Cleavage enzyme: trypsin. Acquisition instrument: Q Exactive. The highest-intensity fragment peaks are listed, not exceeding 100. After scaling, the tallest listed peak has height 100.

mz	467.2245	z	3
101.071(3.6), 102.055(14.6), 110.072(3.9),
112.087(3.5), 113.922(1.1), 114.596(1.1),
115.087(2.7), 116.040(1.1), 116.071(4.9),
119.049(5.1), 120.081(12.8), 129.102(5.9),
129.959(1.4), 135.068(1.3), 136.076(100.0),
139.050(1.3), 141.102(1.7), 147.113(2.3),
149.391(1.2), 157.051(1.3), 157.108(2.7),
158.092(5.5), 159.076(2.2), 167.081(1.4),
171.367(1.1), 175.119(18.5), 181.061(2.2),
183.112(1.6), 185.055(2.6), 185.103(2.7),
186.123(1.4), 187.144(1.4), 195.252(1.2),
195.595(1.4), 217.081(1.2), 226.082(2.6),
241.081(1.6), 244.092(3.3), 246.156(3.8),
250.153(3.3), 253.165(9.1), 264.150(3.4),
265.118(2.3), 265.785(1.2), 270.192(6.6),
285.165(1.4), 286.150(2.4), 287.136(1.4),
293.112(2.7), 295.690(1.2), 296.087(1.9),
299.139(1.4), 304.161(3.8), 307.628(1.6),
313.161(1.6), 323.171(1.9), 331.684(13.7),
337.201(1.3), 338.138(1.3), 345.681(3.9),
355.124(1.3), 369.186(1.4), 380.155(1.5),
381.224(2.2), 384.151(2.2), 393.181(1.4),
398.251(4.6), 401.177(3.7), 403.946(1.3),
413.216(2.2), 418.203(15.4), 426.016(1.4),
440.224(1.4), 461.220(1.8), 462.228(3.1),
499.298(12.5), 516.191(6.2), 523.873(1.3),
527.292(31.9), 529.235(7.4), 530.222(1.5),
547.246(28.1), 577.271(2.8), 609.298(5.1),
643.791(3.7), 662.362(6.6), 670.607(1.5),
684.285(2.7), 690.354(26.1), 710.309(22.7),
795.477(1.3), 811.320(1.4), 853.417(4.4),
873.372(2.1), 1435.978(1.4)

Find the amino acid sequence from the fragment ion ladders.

Precursor m/z 467.2245, charge 3+, neutral mass 1398.652 Da.

y series (read from the C-terminus; start 19.018, water plus a proton):
y1 175.119: +156.101 = R
y2 304.161: +129.042 = E
y3 418.203: +114.042 = N
y4 547.246: +129.043 = E
y5 710.309: +163.063 = Y
y6 873.372: +163.063 = Y
Gap from the last y ion to MH+: 526.29 = an unassigned stretch

Reading from the N-terminal end, the b series starts at a proton (1.007):
b2 270.192: +269.185 = a gap that could be L/I + R
b3 398.251: +128.059 = Q
b4 527.292: +129.041 = E
b5 690.354: +163.062 = Y
b6 853.417: +163.063 = Y

The steps fix [gap 269.185]QEYYENER, where a mass stands for residues that they leave open.

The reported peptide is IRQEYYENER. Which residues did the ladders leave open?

IR weighs 269.185, for the gap of 269.185.
The whole peptide comes to 1398.653 Da, against 1398.652 measured.

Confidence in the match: 0.99
Assignments: imm. Q = 101.07, imm. E = 102.06, imm. R-NH3 = 112.09, imm. Y = 136.08, y1-H2O = 157.11, y1-NH3 = 158.09, y1 = 175.12, EN-H2O internal = 226.08, EN internal = 244.09, b2-NH3 = 253.17, b4^2 = 264.15, y4-H2O^2 = 265.12, b2 = 270.19, RQ internal = 285.17, y2-H2O = 286.15, y2-NH3 = 287.14, EY internal = 293.11, y2 = 304.16, b5^2 = 345.68, b3-NH3 = 381.22, b3 = 398.25, y3-NH3 = 401.18, y3 = 418.20, precursor-H2O^3 = 461.22, a4 = 499.30, b4 = 527.29, y4-H2O = 529.24, y4-NH3 = 530.22, y4 = 547.25, RQEY internal = 577.27, y9^2 = 643.79, a5 = 662.36, b5 = 690.35, y5 = 710.31, b6 = 853.42, y6 = 873.37